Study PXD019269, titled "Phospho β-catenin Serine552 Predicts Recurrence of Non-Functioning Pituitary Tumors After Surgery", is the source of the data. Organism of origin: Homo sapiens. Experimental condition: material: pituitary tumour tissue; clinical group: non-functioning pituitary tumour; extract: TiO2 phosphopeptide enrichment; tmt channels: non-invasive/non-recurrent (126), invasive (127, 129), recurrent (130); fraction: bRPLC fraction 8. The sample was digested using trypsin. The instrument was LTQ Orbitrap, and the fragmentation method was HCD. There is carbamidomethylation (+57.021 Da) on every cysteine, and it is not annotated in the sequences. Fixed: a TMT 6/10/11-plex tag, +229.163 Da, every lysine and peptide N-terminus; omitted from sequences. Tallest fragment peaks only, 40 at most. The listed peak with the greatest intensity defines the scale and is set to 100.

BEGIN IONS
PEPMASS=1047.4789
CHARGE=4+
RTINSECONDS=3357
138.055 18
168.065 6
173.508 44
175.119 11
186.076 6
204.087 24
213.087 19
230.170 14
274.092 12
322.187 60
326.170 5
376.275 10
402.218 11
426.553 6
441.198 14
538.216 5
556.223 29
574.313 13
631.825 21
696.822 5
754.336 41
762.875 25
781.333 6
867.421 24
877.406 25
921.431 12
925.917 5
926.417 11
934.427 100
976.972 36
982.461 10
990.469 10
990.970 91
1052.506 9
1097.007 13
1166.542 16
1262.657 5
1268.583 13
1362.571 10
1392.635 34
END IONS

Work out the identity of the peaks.
175.119 is y1; 322.187 is y2; 754.336 is y6; 867.421 is y7; 1052.506 is y9; 1166.542 is y10; 1392.635 is y12; 696.822 is y12++; 402.218 is b2; 574.313 is b6++; 631.825 is b7++; 762.875 is b9++; 877.406 is b11++; 934.427 is b12++; 990.970 is b13++; 1097.007 is b15++; 1268.583 is b18++; 921.431 is y8-NH3; 925.917 is b12-NH3++; 982.461 is b13-NH3++; 213.087 is PD internal; 326.170 is IPD internal; 441.198 is PDID internal; 556.223 is PDIDD internal; 230.170 is tag ion; 926.417 is b12-NH3++ isotope

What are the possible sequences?
GDICKDDFDNDNIPDIDDVCPENNAISETDFR [99%]

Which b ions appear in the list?
b2, b6, b7, b9, b11, b12, b13, b15 and b18.

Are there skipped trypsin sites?
1 left uncut: after K5.

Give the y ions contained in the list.
y1, y2, y6, y7, y9, y10 and y12.

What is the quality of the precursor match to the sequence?
Using the theoretical m/z of 1047.4769, one obtains an error of +1.9 ppm.